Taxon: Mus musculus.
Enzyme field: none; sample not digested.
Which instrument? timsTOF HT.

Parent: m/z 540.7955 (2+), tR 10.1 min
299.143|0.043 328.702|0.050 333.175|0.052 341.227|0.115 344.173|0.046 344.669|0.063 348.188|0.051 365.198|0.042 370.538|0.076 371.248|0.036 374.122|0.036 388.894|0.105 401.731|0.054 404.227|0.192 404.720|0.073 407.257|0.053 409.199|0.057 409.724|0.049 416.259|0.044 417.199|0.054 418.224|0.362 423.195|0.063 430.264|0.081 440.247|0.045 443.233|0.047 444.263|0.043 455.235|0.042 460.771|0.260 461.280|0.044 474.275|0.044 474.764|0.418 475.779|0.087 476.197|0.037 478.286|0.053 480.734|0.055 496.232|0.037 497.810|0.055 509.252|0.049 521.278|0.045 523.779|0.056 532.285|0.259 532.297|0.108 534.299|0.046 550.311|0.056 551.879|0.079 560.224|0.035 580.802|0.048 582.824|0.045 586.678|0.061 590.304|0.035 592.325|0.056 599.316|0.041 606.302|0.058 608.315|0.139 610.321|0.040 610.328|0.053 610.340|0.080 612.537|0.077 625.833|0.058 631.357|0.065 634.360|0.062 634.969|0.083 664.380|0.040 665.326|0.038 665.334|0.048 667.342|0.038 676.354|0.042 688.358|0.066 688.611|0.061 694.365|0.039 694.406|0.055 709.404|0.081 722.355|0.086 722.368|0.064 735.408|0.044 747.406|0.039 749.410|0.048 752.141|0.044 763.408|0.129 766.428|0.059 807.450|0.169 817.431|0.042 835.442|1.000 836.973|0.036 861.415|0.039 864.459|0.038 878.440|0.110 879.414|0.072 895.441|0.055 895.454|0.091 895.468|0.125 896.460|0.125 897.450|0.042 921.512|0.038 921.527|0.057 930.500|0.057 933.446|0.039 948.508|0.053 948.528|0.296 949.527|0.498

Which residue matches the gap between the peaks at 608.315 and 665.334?
A difference of 57.019 is observed; it matches glycine (G), residue mass 57.021.

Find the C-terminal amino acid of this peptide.
Residue: asparagine (N).

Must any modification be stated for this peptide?
No modifications to list.

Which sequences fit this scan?
GKEGVHGGLIN, 0.99

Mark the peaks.
* 333.175 = b7++
* 418.224 = b9++
* 474.764 = b10++
* 532.285 = prec-NH3++
* 590.304 = b6-H2O
* 608.315 = b6
* 610.328 = y6
* 665.334 = b7
* 694.365 = a8
* 709.404 = y7
* 722.355 = b8
* 766.428 = y8
* 807.450 = a9
* 817.431 = b9-H2O
* 835.442 = b9
* 878.440 = y9-NH3
* 895.468 = y9
* 930.500 = b10-H2O
* 948.528 = b10